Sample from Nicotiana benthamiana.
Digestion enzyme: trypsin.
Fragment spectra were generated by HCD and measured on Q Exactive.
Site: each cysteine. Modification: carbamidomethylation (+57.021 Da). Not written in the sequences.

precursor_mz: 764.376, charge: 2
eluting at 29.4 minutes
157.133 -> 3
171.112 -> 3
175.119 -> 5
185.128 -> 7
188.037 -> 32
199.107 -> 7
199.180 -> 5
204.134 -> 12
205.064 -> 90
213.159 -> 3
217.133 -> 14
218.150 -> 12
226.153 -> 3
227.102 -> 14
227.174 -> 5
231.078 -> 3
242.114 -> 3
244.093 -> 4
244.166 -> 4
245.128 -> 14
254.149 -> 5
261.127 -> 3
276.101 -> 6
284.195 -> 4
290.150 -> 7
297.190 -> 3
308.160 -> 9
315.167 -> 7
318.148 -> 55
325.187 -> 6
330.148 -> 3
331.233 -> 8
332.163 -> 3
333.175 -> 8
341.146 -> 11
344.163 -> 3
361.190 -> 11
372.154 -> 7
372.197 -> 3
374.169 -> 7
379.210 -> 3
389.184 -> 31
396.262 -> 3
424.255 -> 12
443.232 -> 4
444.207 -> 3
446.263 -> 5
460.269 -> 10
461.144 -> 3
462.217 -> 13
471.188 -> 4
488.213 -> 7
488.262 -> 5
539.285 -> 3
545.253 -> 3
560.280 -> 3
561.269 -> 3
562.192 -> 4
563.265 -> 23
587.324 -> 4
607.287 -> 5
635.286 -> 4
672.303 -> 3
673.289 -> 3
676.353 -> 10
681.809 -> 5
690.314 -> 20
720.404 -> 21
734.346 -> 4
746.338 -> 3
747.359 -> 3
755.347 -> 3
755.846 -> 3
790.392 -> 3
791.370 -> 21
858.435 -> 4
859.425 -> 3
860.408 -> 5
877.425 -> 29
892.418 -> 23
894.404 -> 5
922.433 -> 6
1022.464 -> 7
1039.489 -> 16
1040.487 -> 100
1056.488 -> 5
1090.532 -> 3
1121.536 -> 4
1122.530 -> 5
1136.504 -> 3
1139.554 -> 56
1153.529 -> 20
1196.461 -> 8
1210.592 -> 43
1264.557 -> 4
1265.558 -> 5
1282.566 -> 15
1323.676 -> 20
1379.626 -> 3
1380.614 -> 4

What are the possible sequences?
GM[+15.9949]LAVYNSLTEEGK (confidence 90%)

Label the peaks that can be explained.
157.133,internal LA-CO
171.112,internal AV
185.128,internal LA
204.134,y(2)
205.064,b(2)
254.149,b(3)-CH4SO
261.127,internal M[+15.9949]L
284.195,internal LAV
290.150,a(3)
315.167,y(3)-H2O
318.148,b(3)
325.187,b(4)-CH4SO
332.163,internal M[+15.9949]LA
333.175,y(3)
361.190,a(4)
389.184,b(4)
424.255,b(5)-CH4SO
444.207,y(4)-H2O
462.217,y(4)
545.253,y(5)-H2O
563.265,y(5)
676.353,y(6)
877.425,y(8)
1040.487,y(9)
1121.536,y(10)-H2O
1122.530,y(10)-NH3
1139.554,y(10)
1210.592,y(11)
1323.676,y(12)
Likely co-fragmented peptide: FPENFTGCQDLAK/2 at m/z 763.85, with y(2) 218.150, b(2) 245.128, y(3) 331.233, b(3) 374.169, y(4) 446.263, b(4) 488.213, y(6) 734.346, y(7) 791.370, y(8) 892.418, y(9) 1039.489, y(10) 1153.529, b(10) 1196.461, y(11) 1282.566, y(12) 1379.626